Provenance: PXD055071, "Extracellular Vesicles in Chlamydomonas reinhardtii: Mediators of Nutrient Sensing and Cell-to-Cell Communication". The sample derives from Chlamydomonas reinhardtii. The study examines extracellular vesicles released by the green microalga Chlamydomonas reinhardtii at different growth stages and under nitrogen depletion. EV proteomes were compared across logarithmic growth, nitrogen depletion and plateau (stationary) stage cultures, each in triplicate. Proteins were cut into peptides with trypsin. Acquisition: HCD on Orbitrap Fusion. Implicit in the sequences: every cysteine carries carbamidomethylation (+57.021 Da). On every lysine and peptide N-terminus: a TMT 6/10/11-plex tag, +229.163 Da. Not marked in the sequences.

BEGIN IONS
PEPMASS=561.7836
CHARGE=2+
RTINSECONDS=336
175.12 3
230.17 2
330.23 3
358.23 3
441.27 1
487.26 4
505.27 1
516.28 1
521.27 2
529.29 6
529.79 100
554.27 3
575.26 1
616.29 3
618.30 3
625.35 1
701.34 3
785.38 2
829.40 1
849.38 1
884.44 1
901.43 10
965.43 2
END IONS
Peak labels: 175.12 -> y(1); 230.17 -> tag ion; 330.23 -> a(1); 358.23 -> b(1); 441.27 -> b(2)-CH4SO; 487.26 -> b(2)-H2O; 505.27 -> b(2); 529.79 -> precursor-CH4SO^2+; 618.30 -> y(5); 625.35 -> b(4)-CH4SO; 701.34 -> y(6)-CH4SO; 785.38 -> b(5)-CH4SO; 849.38 -> b(5)
Rank 1: QM(ox)PSCVR (probable, 90%)
Modified residues: oxidation on M2
Elemental formula: C42[13C]4H80N13[15N]O14S2
Calculated mass: 1121.5524 Da
Backbone bonds with an ion: 4 of 6
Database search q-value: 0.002
Organism: Chlamydomonas reinhardtii
Observed mass: 1121.553 Da